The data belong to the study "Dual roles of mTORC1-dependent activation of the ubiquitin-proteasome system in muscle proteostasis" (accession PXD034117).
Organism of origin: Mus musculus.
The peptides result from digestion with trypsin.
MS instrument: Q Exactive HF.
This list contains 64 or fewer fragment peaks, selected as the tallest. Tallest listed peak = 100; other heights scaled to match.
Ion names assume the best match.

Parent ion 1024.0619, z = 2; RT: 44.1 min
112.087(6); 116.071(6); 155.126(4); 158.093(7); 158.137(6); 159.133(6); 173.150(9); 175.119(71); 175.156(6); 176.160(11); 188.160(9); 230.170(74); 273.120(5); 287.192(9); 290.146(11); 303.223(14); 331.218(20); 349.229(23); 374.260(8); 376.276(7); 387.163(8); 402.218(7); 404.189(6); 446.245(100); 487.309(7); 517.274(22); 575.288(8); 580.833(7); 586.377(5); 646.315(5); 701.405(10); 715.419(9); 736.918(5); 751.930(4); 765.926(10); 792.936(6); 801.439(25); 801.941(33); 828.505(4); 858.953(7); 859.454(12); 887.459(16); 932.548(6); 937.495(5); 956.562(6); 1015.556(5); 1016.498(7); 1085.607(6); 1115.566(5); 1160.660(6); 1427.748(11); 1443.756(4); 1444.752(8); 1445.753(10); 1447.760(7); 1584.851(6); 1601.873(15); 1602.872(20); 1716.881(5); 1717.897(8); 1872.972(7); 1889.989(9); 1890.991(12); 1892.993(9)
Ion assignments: 112.087 = immonium R-NH3; 158.093 = y1-NH3; 175.119 = y1; 230.170 = cleaved tag; 273.120 = y2-NH3; 290.146 = y2; 303.223 = a1; 331.218 = b1; 387.163 = y3-NH3; 404.189 = y3; 446.245 = b2; 487.309 = int. EK[TMT6plex]; 517.274 = y4; 575.288 = b3; 580.833 = b6 2+; 586.377 = int. EK[TMT6plex]V; 646.315 = y5; 701.405 = b8 2+; 715.419 = int. EK[TMT6plex]VE; 736.918 = y10 2+; 765.926 = b9 2+; 801.439 = y11 2+; 801.941 = y11 2+ M+1; 858.953 = y12 2+; 859.454 = y12 2+ M+1; 887.459 = y7; 932.548 = b4; 1016.498 = y8; 1115.566 = y9; 1160.660 = b6; 1584.851 = y11-NH3; 1601.873 = y11; 1602.872 = y11 M+1
Likeliest peptide: [TMT6plex]-TN[Deamidated]EK[TMT6plex]VELQELNDR
Posterior probability: 99%
Could also be: n/a
PTMs: a TMT 6/10/11-plex tag on the N-terminus, deamidation on N2 and a TMT 6/10/11-plex tag on K4 | Chemical formula: C81[13C]8H149N21[15N]2O31 | Calculated mass: 2046.0999 Da | Error: +4.6 ppm | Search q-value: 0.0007 | Precursor neutral mass: 2046.109 Da | Residues whose order the peaks leave open: L7-Q8